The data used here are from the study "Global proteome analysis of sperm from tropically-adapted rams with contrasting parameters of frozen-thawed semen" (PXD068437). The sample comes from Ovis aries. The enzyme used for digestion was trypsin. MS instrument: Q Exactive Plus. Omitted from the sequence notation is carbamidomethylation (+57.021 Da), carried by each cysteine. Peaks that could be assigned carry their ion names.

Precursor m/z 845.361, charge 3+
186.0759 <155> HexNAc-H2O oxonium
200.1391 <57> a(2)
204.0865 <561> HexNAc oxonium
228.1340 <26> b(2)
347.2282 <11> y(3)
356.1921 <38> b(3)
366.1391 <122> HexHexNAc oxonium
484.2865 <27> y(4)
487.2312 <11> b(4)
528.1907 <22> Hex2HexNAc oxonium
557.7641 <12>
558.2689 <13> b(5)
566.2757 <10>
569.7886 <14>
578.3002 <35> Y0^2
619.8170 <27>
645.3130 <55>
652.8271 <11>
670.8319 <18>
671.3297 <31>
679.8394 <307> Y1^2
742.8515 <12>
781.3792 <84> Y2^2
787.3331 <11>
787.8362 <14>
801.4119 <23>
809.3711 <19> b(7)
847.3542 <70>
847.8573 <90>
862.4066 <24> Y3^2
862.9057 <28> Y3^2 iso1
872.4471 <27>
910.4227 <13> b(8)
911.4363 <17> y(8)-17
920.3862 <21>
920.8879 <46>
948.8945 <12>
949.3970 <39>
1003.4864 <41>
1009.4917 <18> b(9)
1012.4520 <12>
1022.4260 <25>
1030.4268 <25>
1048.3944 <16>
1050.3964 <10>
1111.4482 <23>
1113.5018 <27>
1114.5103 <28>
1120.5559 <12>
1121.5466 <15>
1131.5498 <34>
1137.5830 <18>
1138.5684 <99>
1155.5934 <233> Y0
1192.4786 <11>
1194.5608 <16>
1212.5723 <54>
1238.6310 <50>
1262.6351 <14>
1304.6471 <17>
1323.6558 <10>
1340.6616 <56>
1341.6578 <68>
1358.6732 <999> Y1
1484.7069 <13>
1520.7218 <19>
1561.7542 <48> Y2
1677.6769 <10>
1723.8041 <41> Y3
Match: NLQMAN[Glycan:HexNAc2Hex6]HTVK (90%)
Mods: an N-glycan of composition HexNAc2Hex6 on N6
Chemical formula: C100H168N18O55S
Calculated mass: 2533.0623 Da
Share of listed intensity explained: 70%
Cleavages seen: 8 of 9
Measured neutral mass: 2533.061 Da